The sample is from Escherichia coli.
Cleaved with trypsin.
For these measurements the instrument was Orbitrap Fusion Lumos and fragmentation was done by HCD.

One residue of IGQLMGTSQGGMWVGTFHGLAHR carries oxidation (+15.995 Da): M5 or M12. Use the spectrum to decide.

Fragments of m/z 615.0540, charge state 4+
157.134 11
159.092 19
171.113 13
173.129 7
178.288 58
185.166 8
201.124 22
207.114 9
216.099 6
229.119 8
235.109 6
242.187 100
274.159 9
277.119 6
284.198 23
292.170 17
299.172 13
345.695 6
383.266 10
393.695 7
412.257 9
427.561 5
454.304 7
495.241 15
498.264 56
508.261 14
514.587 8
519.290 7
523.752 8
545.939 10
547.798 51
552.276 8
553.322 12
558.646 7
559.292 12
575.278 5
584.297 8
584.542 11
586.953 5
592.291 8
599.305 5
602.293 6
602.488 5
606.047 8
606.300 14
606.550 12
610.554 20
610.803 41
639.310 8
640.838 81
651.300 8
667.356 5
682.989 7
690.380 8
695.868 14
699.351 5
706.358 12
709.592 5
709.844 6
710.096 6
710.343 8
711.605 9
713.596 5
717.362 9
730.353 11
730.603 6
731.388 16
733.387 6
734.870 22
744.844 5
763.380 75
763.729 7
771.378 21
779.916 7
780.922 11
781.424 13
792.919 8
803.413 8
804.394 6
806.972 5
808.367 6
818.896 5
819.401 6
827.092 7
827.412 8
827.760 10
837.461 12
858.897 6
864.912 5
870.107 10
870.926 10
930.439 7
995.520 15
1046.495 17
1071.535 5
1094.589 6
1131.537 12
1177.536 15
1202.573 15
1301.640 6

A modification at M5 accounts for y13^2 at 734.870, y14^2 at 763.380 and b11 at 1046.495, whereas one at M12 does not. Site = M5; peptide = IGQLM(ox)GTSQGGMWVGTFHGLAHR.

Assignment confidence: near certain
Assignments:
159.092 → imm. W
171.113 → b2
216.099 → internal-SQ
299.172 → b3
345.695 → y6^2
412.257 → b4
427.561 → y11^3
498.264 → y9^2
547.798 → y10^2
553.322 → y5
559.292 → b5
610.554 → prec-H2O^4
610.803 → prec-NH3^4
640.838 → y11^2
690.380 → y6
699.351 → b7-H2O
706.358 → y12^2
717.362 → b7
734.870 → y13^2
763.380 → y14^2
804.394 → b8
818.896 → y15-NH3^2
819.401 → y15-NH3^2 M+1
827.412 → y15^2
870.926 → y16^2
995.520 → y9
1046.495 → b11
1094.589 → y10
1177.536 → b12